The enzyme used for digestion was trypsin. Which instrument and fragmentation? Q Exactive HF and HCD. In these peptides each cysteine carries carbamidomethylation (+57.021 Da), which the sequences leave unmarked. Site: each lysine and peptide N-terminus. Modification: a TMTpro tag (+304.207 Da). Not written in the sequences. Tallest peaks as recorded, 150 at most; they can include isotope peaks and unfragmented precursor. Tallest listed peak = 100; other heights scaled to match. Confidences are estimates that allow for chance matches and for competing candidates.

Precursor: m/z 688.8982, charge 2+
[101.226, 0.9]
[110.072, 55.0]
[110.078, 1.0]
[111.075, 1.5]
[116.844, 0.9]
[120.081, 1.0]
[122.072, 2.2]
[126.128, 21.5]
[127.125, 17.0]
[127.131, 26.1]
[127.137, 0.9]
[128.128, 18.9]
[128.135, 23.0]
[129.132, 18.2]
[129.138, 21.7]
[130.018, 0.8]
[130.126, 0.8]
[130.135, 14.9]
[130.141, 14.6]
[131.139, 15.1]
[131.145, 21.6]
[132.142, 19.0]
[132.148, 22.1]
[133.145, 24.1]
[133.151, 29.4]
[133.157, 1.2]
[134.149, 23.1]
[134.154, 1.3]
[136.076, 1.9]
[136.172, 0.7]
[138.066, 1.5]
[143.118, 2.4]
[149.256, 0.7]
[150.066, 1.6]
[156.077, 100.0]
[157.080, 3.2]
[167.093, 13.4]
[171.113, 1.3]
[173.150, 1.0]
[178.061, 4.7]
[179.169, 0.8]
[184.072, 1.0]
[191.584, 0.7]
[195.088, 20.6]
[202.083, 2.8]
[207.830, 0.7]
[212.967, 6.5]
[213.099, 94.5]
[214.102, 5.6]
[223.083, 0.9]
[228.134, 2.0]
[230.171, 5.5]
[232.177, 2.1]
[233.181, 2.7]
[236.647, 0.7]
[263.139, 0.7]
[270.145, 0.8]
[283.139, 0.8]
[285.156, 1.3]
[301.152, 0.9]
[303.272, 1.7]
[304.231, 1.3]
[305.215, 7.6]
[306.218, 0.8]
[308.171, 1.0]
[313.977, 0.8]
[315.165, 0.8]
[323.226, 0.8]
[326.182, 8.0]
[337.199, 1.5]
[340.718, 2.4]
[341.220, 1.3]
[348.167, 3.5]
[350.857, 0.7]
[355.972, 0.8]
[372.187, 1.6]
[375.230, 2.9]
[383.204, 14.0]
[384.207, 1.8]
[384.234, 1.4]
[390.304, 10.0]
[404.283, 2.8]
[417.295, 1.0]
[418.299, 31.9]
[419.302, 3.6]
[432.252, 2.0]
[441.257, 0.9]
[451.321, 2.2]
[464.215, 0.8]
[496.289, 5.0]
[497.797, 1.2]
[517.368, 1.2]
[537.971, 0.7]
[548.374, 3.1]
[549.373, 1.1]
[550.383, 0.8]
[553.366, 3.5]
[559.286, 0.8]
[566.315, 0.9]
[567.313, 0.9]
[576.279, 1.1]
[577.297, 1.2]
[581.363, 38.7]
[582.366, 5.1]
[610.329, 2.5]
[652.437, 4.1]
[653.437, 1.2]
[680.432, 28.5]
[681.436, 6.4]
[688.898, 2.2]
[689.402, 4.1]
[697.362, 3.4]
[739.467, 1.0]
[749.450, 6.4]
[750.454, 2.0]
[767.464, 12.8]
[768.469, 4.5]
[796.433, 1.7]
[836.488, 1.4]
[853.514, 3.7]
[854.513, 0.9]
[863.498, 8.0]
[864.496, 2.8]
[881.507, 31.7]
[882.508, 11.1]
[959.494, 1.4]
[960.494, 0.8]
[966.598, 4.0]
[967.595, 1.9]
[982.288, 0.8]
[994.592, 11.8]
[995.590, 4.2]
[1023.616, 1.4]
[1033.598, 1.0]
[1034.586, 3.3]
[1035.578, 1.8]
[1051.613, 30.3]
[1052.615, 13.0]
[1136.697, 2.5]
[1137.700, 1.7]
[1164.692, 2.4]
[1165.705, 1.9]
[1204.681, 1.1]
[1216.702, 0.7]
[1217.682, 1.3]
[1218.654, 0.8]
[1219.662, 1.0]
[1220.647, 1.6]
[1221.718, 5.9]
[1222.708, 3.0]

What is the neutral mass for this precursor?
The neutral mass is 1375.782 Da, from (m/z − 1.00728) × 2.

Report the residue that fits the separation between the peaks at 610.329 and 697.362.
The interval measures 87.033 and matches serine (S), residue mass 87.032.

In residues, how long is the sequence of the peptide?
Residues: 10.

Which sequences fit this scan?
1. LYVSNLGIGH - 99%

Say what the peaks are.
- immonium H, 110.072
- immonium H isotope, 111.075
- reporter, 126.128
- reporter, 127.125
- reporter, 127.131
- reporter, 127.137
- reporter, 128.128
- reporter, 128.135
- reporter, 129.132
- reporter, 129.138
- reporter, 130.135
- reporter, 130.141
- reporter, 131.139
- reporter, 131.145
- reporter, 132.142
- reporter, 132.148
- reporter, 133.145
- reporter, 133.151
- reporter, 133.157
- reporter, 134.149
- reporter, 134.154
- immonium Y, 136.076
- y1-H2O, 138.066
- int(LG-CO), 143.118
- y1, 156.077
- y1 isotope, 157.080
- int(LG), 171.113
- int(SN-H2O), 184.072
- y2-H2O, 195.088
- int(SN), 202.083
- y2, 213.099
- y2 isotope, 214.102
- int(NL), 228.134
- int(YV), 263.139
- int(VSN-H2O), 283.139
- int(NLG), 285.156
- int(VSN), 301.152
- intact tag, 305.215
- intact tag isotope, 306.218
- y3-H2O, 308.171
- int(SNL), 315.165
- y3, 326.182
- int(LGIG), 341.220
- int(SNLG), 372.187
- y4, 383.204
- y4 isotope, 384.207
- a1, 390.304
- b1, 418.299
- b1 isotope, 419.302
- int(YVSN), 464.215
- y5, 496.289
- a2, 553.366
- b2, 581.363
- b2 isotope, 582.366
- y6, 610.329
- a3, 652.437
- a3 isotope, 653.437
- b3, 680.432
- b3 isotope, 681.436
- precursor^2+, 688.898
- y7, 697.362
- a4, 739.467
- b4-H2O, 749.450
- b4-H2O isotope, 750.454
- b4, 767.464
- b4 isotope, 768.469
- y8, 796.433
- a5, 853.514
- a5 isotope, 854.513
- b5-H2O, 863.498
- b5-H2O isotope, 864.496
- b5, 881.507
- b5 isotope, 882.508
- y9, 959.494
- y9 isotope, 960.494
- a6, 966.598
- a6 isotope, 967.595
- b6, 994.592
- b6 isotope, 995.590
- a7, 1023.616
- b7-H2O, 1033.598
- b7-NH3, 1034.586
- b7, 1051.613
- b7 isotope, 1052.615
- a8, 1136.697
- a8 isotope, 1137.700
- b8, 1164.692
- b8 isotope, 1165.705
- b9-NH3, 1204.681
- b9, 1221.718

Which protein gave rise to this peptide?
Amidophosphoribosyltransferase (PPAT, Q06203), residues 82 to 91.

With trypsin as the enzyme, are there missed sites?
Zero.

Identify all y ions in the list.
y1, y2, y3, y4, y5, y6, y7, y8 and y9.